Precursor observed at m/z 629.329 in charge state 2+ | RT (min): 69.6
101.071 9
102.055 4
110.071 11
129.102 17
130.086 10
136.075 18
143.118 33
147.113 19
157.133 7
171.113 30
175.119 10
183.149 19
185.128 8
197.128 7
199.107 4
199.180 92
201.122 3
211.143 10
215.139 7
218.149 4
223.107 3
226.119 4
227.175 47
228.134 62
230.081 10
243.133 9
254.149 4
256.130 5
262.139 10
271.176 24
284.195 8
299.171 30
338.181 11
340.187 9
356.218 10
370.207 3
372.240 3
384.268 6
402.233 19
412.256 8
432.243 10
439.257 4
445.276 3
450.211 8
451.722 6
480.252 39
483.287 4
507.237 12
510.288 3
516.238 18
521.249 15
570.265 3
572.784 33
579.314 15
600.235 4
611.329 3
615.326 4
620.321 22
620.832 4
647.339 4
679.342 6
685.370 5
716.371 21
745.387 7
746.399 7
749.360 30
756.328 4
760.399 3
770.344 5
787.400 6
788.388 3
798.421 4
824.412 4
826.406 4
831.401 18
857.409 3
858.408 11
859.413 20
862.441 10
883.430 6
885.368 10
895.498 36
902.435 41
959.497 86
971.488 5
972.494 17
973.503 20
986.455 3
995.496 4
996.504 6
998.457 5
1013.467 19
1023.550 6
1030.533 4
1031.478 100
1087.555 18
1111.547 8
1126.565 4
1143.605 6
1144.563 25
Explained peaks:
102.06	E immonium
110.07	H immonium
129.10	y1-H2O+
130.09	y1-NH3+
147.11	y1+
199.18	a2+
215.14	int(LE-CO)
227.18	b2+
243.13	int(LE)
262.14	y2+
356.22	b3+
432.24	y4+
451.72	y8++
507.24	y9-H2O++
516.24	y9++
572.78	y10++
579.31	y5+
620.32	precursor-H2O++
679.34	b6+
716.37	y6+
826.41	b7+
831.40	y7+
883.43	b8+
902.44	y8+
996.50	b9+
1013.47	y9-H2O+
1031.48	y9+
1111.55	b10+
1144.56	y10+
Top hit: ILEADHFGLDK (99%)
Monoisotopic mass: 1256.6401 Da
Bond coverage: 10 of 10
Observed mass: 1256.643 Da
Likely co-fragmented peptide: AVGAPIEVAGM[+15.9949]AR (2+, m/z 629.34): b2+ 171.11, y1+ 175.12, b3+ 228.13, b4+ 299.17, y4+ 450.21, y5+ 521.25, y7+ 749.36, y8+ 862.44, y9+ 959.50, y10+ 1030.53, y11+ 1087.56

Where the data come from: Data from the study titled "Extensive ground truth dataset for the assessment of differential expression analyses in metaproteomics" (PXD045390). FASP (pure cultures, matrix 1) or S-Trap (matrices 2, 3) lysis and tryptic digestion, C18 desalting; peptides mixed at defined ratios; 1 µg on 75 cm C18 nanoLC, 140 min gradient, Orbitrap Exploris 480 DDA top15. The proteins had been digested by trypsin. Fragment spectra were generated by HCD and measured on Orbitrap Exploris 480.